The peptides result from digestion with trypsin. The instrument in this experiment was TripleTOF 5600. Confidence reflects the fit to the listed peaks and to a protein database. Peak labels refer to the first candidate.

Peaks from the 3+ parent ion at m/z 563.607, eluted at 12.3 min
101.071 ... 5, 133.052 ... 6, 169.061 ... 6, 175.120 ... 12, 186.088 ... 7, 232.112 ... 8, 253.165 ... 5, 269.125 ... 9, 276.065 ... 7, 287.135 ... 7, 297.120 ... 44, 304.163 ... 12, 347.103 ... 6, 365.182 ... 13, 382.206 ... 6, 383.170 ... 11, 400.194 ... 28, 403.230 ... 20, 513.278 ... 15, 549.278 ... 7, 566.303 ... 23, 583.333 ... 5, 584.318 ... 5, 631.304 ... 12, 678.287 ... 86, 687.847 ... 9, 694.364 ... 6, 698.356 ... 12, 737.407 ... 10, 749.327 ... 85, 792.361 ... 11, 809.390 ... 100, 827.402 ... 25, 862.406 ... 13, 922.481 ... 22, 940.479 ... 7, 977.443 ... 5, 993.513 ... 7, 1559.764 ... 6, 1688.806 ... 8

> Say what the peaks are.
175.120 → y1+ +R
304.163 → y2+ +E
403.230 → y3+ +V
678.287 → y5+ +DC(+57.02)
749.327 → y6+ +A
862.406 → y7+ +L
977.443 → y8+ +D
631.304 → y10++ +RQ
687.847 → y11++ +L
1559.764 → y13+ +GQ
584.318 → b5+
827.402 → b7+ +QD
940.479 → b8+ +L
169.061 → b2-H2O+
297.120 → b3-H2O+
566.303 → b5-H2O+
694.364 → b6-H2O+
809.390 → b7-H2O+
922.481 → b8-H2O+
993.513 → b9-H2O+
287.135 → a3+
1688.806 → p+
186.088 → internal GQ
276.065 → internal DC(+57.02)
347.103 → internal ADC(+57.02)
400.194 → internal RQD
513.278 → internal LRQD
101.071 → imm Q

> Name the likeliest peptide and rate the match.
EGQLRQDLADC(+57.02)VER (confidence 0.99)

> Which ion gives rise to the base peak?
It is b7-H2O+ at m/z 809.390: the first 7 residues (EGQLRQD), charge 1+ after loss of water.